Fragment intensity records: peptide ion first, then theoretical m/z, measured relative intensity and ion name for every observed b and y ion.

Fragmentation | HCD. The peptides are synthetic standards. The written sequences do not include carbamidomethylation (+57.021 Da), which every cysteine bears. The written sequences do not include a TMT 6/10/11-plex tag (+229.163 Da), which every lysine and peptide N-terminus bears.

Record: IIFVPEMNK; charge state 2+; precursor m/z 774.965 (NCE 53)
343.254;999(b1) 376.276;80(y1) 456.338;400(b2) 490.319;40(y2) 603.407;100(b3) 621.359;30(y3) 750.402;10(y4) 847.455;20(y5)

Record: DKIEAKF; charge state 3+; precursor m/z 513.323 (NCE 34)
166.086;70(y1) 345.197;689(b1) 351.731;589(b2++) 408.273;350(b3++) 472.794;999(b4++) 508.313;270(b5++) 523.344;160(y2) 594.381;370(y3) 597.387;669(y6++) 702.455;20(b2)
723.424;190(y4) 815.539;10(b3) 836.508;100(y5) 944.582;50(b4) 1015.619;30(b5)

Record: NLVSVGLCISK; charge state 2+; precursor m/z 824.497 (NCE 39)
344.213;939(b1) 376.276;889(y1) 457.297;999(b2) 463.308;549(y2) 556.366;659(b3) 576.392;240(y3) 643.398;569(b4) 736.422;420(y4) 742.466;190(b5) 799.488;290(b6)
849.507;160(y5) 906.528;410(y6) 1092.628;400(y8) 1191.697;160(y9)

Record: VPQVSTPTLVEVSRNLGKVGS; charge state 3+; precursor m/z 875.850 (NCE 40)
329.239;999(b1) 426.291;10(b2) 554.350;120(b3) 573.843;10(y9++) 619.398;30(y4) 623.377;70(y10++) 653.418;80(b4) 676.419;110(y5) 687.899;20(y11++) 740.450;60(b5)
789.503;50(y6) 841.498;90(b6) 844.499;20(y14++) 862.001;20(b14++) 893.025;160(y15++) 903.546;60(y7) 943.549;30(y16++) 987.065;60(y17++) 1036.599;50(y18++) 1039.599;30(b8)
1100.629;40(y19++) 1146.679;20(y9) 1149.155;180(y20++) 1245.748;30(y10) 1374.790;20(y11) 1473.859;30(y12) 1586.943;20(y13) 1785.043;30(y15)

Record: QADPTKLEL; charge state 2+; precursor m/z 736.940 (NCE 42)
358.229;370(b1) 429.266;170(b2) 544.293;999(b3) 550.329;90(b6++) 606.871;40(b7++) 641.346;20(b4) 671.393;60(b8++) 731.486;70(y4) 742.393;60(b5) 832.534;40(y5)
929.587;380(y6) 1044.614;30(y7) 1115.651;20(y8)

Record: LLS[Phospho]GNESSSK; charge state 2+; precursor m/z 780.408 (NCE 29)
343.254;999(b1) 376.276;390(y1) 456.338;549(b2) 463.308;250(y2) 550.340;230(y3) 637.372;420(y4) 766.414;170(y5) 794.401;40(b5) 880.457;70(y6) 923.444;60(b6)
937.479;589(y7)